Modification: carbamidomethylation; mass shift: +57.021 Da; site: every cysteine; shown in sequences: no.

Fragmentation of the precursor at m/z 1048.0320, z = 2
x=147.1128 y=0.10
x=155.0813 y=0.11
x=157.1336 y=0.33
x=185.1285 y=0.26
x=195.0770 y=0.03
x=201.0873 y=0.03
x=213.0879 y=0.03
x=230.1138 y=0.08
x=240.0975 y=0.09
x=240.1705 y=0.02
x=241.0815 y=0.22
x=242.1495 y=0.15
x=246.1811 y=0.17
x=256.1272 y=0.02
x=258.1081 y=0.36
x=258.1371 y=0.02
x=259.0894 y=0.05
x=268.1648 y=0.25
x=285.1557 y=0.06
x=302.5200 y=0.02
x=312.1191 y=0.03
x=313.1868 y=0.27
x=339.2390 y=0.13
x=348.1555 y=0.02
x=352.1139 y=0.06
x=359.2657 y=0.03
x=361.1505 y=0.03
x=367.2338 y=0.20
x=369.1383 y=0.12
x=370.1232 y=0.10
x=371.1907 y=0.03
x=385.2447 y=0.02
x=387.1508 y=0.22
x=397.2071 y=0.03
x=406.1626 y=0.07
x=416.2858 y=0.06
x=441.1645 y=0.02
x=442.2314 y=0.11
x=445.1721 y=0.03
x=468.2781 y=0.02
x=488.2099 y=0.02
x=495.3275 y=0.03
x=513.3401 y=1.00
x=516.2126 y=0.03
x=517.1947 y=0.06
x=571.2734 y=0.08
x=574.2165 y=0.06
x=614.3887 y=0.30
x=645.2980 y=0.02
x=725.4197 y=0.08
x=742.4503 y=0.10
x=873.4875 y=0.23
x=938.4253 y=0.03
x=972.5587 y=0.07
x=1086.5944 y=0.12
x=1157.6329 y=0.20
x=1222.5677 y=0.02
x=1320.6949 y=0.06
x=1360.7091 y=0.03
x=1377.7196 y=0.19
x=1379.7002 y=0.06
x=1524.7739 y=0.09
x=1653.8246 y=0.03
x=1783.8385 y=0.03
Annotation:
147.1128 y1+
246.1811 y2+
359.2657 y3+
416.2858 y4+
513.3401 y5+
614.3887 y6+
742.4503 y7+
873.4875 y8+
972.5587 y9+
1086.5944 y10+
1157.6329 y11+
1320.6949 y12+
1377.7196 y13+
1524.7739 y14+
1653.8246 y15+
185.1285 b2+
313.1868 b3+
442.2314 b4+
571.2734 b5+
938.4253 b8+
1222.5677 b11+
725.4197 y7-NH3+
1360.7091 y13-NH3+
157.1336 a2+
155.0813 PG internal
230.1138 QT internal
240.0975 QE-H2O internal
242.1495 LQ internal
256.1272 TPG internal
258.1081 QE internal
268.1648 PGL internal
285.1557 ANV internal
367.2338 PGLV internal
369.1383 QEE-H2O internal
371.1907 LQE internal
387.1508 QEE internal
406.1626 EEF internal
Leading candidate: ALQEEFGYANVMQTPGLVK
How sure: 99%
Mods: none
Calculated monoisotopic mass: 2094.0456 Da
Error: +1.8 ppm
Intensity explained: 82%
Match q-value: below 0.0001
Measured neutral mass: 2094.049 Da
Order not shown by the fragments: A1-L2

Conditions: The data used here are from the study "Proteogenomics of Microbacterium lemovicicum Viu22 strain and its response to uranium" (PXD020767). Organism(s): Microbacterium sp. LEw-1055. Enzyme used for proteolysis: trypsin. Source instrument: Q Exactive HF.